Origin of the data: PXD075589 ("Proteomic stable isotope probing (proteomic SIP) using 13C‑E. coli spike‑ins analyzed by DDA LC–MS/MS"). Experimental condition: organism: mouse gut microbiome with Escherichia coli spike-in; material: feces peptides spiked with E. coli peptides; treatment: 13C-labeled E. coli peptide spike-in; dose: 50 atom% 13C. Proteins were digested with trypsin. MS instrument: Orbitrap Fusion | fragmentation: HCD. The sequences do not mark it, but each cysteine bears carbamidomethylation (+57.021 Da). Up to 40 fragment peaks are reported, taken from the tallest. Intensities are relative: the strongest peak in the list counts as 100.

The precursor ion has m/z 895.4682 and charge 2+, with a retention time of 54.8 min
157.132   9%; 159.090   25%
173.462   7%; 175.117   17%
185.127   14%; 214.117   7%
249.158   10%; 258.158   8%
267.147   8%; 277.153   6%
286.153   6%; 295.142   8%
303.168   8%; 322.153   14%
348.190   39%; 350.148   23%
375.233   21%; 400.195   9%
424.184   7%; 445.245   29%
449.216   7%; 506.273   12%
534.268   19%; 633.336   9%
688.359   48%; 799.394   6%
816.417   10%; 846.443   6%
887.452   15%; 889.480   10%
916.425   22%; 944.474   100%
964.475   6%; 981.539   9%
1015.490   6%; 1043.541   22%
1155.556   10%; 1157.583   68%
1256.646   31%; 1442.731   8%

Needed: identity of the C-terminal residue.
Arginine, R.

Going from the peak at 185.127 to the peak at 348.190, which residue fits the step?
Delta = 163.063; match: tyrosine (Y) (residue mass 163.063).

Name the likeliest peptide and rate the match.
ALYWVNVGAQPTDTVR (99%)

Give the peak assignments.
  157.132 a2
  159.090 immonium W
  175.117 y1
  185.127 b2
  214.117 int. VN
  249.158 int. LY-CO
  258.158 int. WV-CO
  277.153 int. LY
  286.153 int. WV
  322.153 int. YW-CO
  348.190 b3
  350.148 int. YW
  375.233 y3
  400.195 int. WVN
  449.216 int. YWV
  506.273 a4
  534.268 b4
  633.336 b5
  688.359 y6
  799.394 y7-NH3
  816.417 y7
  846.443 b7
  887.452 y8
  944.474 y9
  1043.541 y10
  1157.583 y11
  1256.646 y12
  1442.731 y13